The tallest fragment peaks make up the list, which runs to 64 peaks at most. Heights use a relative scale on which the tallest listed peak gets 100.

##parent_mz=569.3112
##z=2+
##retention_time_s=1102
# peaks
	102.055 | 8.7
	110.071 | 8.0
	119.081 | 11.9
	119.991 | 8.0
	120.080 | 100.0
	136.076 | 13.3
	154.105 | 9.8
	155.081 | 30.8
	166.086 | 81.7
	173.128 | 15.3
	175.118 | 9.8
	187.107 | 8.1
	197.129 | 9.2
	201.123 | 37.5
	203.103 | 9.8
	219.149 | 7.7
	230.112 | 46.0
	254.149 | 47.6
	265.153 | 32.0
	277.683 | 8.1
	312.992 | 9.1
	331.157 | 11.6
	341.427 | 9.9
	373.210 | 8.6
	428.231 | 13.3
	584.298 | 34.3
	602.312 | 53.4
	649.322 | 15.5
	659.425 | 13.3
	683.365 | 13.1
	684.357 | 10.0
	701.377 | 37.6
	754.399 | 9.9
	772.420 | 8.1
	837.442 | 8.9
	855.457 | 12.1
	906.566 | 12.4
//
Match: TQTTGLVATVF, probability 0.99
PTMs: none
Molecular formula: C51H84N12O17
Precursor mass error: +0.1 ppm
Cleavages seen: 7 of 10
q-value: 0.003
Protein: NADH dehydrogenase [ubiquinone] 1 alpha subcomplex subunit 9, mitochondrial (ndufa9, Q559Z0)
Residues: 35-45
Precursor neutral mass: 1136.608 Da
Specificity: one end was not made by the enzyme
Assigned peaks:
  120.08 Imm-F
  166.09 y1
  173.13 int. TV-CO
  201.12 int. TV
  203.10 int. TT
  230.11 b2
  265.15 y2
  331.16 b3
  584.30 b6-H2O
  602.31 b6
  683.37 b7-H2O
  684.36 b7-NH3
  701.38 b7
  754.40 b8-H2O
  772.42 b8
  855.46 b9-H2O

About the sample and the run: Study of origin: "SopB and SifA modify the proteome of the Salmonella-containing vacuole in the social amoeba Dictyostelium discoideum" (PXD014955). The study covers Dictyostelium discoideum and Salmonella enterica subsp. enterica serovar Typhimurium str. 14028S. Sample details: fraction: gel slice 7. Protein cleavage by trypsin. The spectra come from Q Exactive, and fragmentation was by HCD.